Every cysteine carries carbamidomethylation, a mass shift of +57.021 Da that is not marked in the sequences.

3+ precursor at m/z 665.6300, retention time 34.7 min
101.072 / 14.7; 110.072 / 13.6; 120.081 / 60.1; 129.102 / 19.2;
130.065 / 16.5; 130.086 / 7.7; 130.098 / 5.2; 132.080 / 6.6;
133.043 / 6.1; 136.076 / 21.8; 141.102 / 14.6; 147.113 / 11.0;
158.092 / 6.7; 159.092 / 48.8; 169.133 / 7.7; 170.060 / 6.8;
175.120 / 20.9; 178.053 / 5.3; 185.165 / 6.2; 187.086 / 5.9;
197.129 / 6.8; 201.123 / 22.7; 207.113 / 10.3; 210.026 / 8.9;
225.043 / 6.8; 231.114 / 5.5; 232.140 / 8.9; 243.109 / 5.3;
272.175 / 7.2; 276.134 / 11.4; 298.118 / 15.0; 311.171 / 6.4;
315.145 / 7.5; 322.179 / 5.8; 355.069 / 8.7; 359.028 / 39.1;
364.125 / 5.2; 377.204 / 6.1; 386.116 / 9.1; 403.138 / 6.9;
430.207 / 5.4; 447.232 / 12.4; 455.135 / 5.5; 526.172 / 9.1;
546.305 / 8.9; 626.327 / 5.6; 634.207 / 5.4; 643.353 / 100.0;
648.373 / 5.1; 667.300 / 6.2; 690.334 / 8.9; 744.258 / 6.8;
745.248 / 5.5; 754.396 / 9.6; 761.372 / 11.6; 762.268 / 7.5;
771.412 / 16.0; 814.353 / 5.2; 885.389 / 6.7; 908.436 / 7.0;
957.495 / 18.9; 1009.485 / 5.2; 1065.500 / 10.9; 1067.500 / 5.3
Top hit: QNCCAQFQWQPVNTGR isolated at M+1 (90%)
Modifications: only the fixed ones
Calculated monoisotopic mass: 1992.8683 Da
Explained intensity: 54%
Source protein: Cilia- and flagella-associated protein 47 (CFAP47, Q6ZTR5)
Location: 879-894
Species: Homo sapiens
Fragment annotation: a1 (101.072); imm. F (120.081); imm. C(cam) (133.043); y1-NH3 (158.092); imm. W (159.092); int. PV-CO (169.133); y1 (175.120); int. PV (197.129); y2 (232.140); b2 (243.109); int. QF (276.134); int. PVN (311.171); int. QW (315.145); y6^2 (322.179); y7-H2O^2 (377.204); b3-NH3 (386.116); b3 (403.138); y4-NH3 (430.207); y4 (447.232); y5 (546.305); y6-NH3 (626.327); b5 (634.207); y6 (643.353); b6-H2O (744.258); b6-NH3 (745.248); b6 (762.268); y7 (771.412); y8 (957.495)

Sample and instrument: Organism(s): Homo sapiens. Conditions of this sample: material: ejaculated spermatozoa. The sample was digested using trypsin. Fragmentation used: HCD.